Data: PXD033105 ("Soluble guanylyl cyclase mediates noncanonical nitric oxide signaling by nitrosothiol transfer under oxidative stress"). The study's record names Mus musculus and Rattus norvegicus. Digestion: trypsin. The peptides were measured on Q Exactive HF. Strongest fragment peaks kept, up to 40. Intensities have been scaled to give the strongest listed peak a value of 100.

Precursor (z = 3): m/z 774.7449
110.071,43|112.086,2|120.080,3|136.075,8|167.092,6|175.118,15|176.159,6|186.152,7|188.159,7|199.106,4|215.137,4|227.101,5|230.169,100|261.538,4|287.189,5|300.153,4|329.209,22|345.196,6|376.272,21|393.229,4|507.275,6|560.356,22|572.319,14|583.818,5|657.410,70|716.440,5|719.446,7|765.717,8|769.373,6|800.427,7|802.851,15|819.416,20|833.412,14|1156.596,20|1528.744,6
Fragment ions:
imm. H	110.071
int(PT)	199.106
intact tag	230.169
b1	287.189
int(ALD)	300.153
y4(2+)	329.209
y1	376.272
y3	560.356
b4	572.319
y9(2+)	583.818
y4	657.410
b6	800.427
b15(2+)	833.412
b10	1156.596
b14	1528.744
Proposed sequence: (+229.16)-GPTSVEGALDLSDGHPPSK(+229.16)
Match confidence: 90%
Close rivals: nothing close
Elemental formula: C95[13C]8H166N24[15N]2O34 | Explained intensity: 71% | Backbone bonds with an ion: 8 of 18 | Protein's organism: Rattus norvegicus | Residues the ladder does not order: P2-S4, V5-E6, G7-D10, L11-G14, P17-S18